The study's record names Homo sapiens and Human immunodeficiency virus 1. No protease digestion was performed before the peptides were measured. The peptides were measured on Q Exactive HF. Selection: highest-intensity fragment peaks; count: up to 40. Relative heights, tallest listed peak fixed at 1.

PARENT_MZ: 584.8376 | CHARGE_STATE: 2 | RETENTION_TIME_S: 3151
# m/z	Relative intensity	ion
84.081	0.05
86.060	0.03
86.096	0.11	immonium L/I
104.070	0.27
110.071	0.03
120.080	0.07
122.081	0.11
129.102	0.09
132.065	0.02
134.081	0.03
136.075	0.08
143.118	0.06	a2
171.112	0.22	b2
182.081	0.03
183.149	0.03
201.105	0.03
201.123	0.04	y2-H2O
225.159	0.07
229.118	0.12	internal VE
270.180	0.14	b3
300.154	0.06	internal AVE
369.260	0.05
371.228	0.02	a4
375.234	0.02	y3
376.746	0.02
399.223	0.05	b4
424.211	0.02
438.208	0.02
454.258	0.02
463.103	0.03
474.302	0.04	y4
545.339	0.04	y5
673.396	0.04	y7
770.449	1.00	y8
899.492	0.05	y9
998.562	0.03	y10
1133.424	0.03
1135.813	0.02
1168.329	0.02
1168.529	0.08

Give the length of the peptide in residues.
12 amino acid residues.

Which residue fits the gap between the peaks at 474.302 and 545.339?
The gap is 71.037, which matches alanine (A), residue mass 71.037.

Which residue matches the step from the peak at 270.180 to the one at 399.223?
Between the peaks lies a gap of 129.043, matching glutamate (E), for which the residue mass is 129.043.

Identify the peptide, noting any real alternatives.
VAVEPGAAVRSL
Match confidence: 99%

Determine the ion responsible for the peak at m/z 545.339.
Assignment for m/z 545.339: y5, i.e. the last 5 residues (AVRSL), charge 1+.